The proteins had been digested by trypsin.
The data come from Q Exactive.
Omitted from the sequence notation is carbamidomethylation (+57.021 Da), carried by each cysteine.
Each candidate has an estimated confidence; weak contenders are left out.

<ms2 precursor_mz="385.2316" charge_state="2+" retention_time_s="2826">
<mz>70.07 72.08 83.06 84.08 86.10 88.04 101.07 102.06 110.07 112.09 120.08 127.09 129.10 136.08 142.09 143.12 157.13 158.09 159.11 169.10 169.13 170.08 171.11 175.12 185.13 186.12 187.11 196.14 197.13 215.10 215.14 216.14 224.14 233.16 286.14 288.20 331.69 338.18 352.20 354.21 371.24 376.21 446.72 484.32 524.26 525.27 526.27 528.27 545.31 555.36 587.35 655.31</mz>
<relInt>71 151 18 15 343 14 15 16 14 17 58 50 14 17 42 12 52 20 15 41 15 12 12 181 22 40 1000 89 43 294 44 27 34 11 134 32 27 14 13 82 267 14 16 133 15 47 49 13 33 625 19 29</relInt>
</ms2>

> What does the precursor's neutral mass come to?
It comes to 768.449 Da, via (m/z − 1.00728) × 2.

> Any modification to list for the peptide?
The answer is no.

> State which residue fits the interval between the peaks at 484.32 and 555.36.
It works out to 71.04, which fits alanine (A) (residue mass 71.04).

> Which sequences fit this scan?
DVALPVR
Confidence: 85%

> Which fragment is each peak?
  70.07 immonium P
  72.08 immonium V
  86.10 immonium L/I
  88.04 a1
  112.09 immonium R-NH3
  143.12 internal VA-CO
  157.13 internal AL-CO
  158.09 y1-NH3
  169.13 internal PV-CO
  171.11 internal VA
  175.12 y1
  185.13 internal AL
  187.11 a2
  197.13 internal PV
  215.10 b2
  286.14 b3
  354.21 y3-NH3
  371.24 y3
  484.32 y4
  555.36 y5

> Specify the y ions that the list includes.
y1, y3, y4 and y5.

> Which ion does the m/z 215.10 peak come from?
At m/z 215.10: b2, corresponding to the first 2 residues (DV), charge 1+.

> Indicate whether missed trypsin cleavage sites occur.
No site was missed.

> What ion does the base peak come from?
The peak at m/z 187.11 is assigned to a2, which represents the first 2 residues (DV), charge 1+, minus CO.